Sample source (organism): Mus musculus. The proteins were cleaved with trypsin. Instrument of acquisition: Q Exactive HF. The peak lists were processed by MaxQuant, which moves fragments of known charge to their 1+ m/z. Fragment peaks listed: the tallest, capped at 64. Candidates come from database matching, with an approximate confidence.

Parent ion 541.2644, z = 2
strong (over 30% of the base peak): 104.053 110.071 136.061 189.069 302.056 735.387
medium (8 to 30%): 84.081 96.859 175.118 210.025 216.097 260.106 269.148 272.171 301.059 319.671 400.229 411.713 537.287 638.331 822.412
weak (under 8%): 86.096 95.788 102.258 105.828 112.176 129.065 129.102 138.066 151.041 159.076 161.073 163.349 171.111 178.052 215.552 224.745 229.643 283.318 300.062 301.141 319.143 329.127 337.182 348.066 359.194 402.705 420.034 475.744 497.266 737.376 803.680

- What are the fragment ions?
  y1+ = 175.118, y2+ = 272.171, y3+ = 400.229, y4+ = 537.287, y5+ = 638.331, y5++ = 319.671, y6+ = 735.387, y7+ = 822.412, y7++ = 411.713, y9++ = 475.744, b2+ = 189.069, b3+ = 260.106, y6-H2O++ = 359.194, y7-H2O++ = 402.705, b4-H2O+ = 329.127, a2+ = 161.073, GA internal = 129.065, AS internal = 159.076, GAS internal = 216.097, immonium M = 104.053, immonium H = 110.071

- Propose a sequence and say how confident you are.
  MGASPTHQPR
How sure: near certain, 99%
Runners-up: n/a

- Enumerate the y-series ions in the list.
  y1, y2, y3, y4, y5, y6, y7 and y9.